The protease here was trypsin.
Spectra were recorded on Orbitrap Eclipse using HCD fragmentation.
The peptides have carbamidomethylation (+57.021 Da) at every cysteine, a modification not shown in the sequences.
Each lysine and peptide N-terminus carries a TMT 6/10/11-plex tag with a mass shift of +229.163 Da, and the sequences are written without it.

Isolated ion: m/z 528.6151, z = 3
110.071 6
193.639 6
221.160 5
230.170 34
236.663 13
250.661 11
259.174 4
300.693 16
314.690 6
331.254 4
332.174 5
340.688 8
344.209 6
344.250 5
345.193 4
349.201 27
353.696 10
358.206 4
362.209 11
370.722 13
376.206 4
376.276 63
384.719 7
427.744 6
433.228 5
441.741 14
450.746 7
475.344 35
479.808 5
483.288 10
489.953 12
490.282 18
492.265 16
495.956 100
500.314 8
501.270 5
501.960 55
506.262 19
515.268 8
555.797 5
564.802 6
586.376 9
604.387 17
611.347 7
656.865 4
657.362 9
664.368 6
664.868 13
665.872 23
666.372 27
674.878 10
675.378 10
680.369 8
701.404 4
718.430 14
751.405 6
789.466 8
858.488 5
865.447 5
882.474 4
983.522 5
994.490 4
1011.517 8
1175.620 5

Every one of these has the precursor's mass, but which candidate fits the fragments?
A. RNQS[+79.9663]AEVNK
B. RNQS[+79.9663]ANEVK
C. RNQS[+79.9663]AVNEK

RNQS[+79.9663]ANEVK (B). Matches among the b and y ions: 7 for A, 9 for B and 7 for C.

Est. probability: 0.99
Peak annotations:
- y1, 376.28
- y2, 475.34
- y3, 604.39
- y4, 718.43
- y5, 789.47
- b1(2+), 193.64
- b2, 500.31
- b2(2+), 250.66
- b3(2+), 314.69
- y3-H2O, 586.38
- y4-NH3, 701.40
- y6-H3PO4, 858.49
- b2-NH3, 483.29
- b3-NH3, 611.35
- b4-H3PO4(2+), 349.20
- b5-H3PO4(2+), 384.72
- b6-H3PO4, 882.47
- b6-H3PO4(2+), 441.74
- b7-H3PO4, 1011.52
- b7-H3PO4(2+), 506.26
- b8-H3PO4(2+), 555.80
- precursor-H3PO4(3+), 495.96
- whole tag, 230.17